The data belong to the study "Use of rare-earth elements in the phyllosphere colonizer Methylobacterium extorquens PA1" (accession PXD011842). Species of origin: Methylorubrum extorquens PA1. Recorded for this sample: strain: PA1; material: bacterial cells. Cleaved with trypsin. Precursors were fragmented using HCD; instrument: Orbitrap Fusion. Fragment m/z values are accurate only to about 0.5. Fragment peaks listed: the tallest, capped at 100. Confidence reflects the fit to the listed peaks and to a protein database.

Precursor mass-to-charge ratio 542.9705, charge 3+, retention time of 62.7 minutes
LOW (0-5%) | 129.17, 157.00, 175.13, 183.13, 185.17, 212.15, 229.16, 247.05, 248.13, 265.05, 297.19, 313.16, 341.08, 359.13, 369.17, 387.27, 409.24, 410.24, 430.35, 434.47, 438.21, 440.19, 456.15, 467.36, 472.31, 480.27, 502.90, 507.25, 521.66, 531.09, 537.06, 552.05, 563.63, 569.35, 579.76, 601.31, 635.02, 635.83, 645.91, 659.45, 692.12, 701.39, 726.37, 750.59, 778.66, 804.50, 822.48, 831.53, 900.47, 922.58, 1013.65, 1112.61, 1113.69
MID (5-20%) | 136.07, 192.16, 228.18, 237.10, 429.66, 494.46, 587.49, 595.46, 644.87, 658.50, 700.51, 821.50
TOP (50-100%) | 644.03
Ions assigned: 175.13 = y1+, 228.18 = b3+, 387.27 = y3+, 494.46 = y8++, 587.49 = y5+, 595.46 = y10++, 635.02 = y11-H2O++, 644.03 = y11++, 700.51 = y12++, 778.66 = y14++, 831.53 = y7+
Best candidate: AGVLPSDRPFAELVR
Match confidence: 0.99
Elemental formula: C73H119N21O21 | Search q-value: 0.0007 | Protein match: GTPase Der (engA, A0A1S1P018) | Residues: 95-109 | Species: Methylorubrum extorquens | Stretches of unproven order: G2-V3, S6-D7, P9-F10, A11-E12, L13-V14